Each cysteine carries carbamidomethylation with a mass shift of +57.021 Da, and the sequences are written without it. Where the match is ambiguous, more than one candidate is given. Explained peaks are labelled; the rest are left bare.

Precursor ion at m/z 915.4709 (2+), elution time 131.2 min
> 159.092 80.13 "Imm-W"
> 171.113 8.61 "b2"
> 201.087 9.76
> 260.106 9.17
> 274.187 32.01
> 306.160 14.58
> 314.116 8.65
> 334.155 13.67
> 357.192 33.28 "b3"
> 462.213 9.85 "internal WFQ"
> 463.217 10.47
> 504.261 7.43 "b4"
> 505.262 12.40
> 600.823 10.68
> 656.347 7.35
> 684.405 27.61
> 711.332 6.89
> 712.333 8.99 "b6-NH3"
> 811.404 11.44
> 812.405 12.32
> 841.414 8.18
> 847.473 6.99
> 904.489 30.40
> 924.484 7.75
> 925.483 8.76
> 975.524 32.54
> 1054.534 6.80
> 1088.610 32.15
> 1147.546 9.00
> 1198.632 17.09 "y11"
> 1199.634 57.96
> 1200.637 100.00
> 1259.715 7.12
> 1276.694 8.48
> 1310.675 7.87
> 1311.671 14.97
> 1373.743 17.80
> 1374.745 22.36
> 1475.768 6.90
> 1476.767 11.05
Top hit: AVWFQPGAENLEVIEK
Probability correct: 90%
Mods: none
Molecular formula: C85H128N20O25
Monoisotopic mass: 1828.9359 Da
Matched intensity: 22%
Protein match: CoA-binding domain-containing protein (aq_1869, O67717)
Protein positions: 102-117
Taxon: Aquifex aeolicus
Observed mass: 1828.927 Da
Residues whose order the peaks leave open: A1-V2, P6-K16

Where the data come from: organism=Aquifex aeolicus. Sample details: strain: VF5; material: cells; medium: SME mineral medium with thiosulfate under H2/CO2; time: late exponential phase; extract: total protein extract (5% SDS), S-Trap digestion. The digest was prepared with trypsin. Which instrument and fragmentation? Q Exactive and HCD.